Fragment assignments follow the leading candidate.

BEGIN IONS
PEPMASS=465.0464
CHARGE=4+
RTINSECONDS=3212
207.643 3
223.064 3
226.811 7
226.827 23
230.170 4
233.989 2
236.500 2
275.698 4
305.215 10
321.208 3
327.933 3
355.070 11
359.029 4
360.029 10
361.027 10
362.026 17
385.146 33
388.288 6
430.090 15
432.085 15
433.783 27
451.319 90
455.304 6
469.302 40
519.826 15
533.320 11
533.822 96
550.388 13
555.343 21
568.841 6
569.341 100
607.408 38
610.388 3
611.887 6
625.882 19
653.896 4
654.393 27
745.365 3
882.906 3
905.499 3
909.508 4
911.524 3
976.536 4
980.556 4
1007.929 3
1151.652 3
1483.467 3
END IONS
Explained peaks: 275.698 = y_2++; 305.215 = whole tag; 433.783 = b_2++; 451.319 = y_1+; 469.302 = b_3++; 533.822 = b_4++; 550.388 = y_2+; 569.341 = b_5++; 607.408 = y_3+; 625.882 = b_6++; 654.393 = b_7++
Shortlist:
  [+304.2071]-EK[+304.2071]AEALGVK[+304.2071] (high, 99%)
Modifications: a TMTpro tag on the N-terminus, a TMTpro tag on K2 and a TMTpro tag on K9
Theoretical neutral mass: 1856.1553 Da
Precursor mass error: +0.7 ppm
Share of listed intensity explained: 63%
Source protein: DNA topoisomerase 1 (topA, Q6MP96)
Position in protein: 892-900
Order not shown by the fragments: E1-K2

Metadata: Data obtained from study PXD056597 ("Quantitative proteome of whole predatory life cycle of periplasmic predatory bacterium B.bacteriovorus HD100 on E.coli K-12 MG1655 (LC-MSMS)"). The sample was taken from Bdellovibrio bacteriovorus HD100. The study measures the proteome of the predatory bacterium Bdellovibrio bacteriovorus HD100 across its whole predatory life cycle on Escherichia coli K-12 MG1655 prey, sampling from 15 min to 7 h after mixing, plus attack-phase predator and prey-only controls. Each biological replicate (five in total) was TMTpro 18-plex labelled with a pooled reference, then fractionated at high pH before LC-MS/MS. Sample conditions: strain: HD100 and K-12 MG1655; material: cell pellet; genotype: wild type; medium: Ca/HEPES buffer. The digestion used trypsin. Tandem mass spectra were obtained on Orbitrap Fusion Lumos.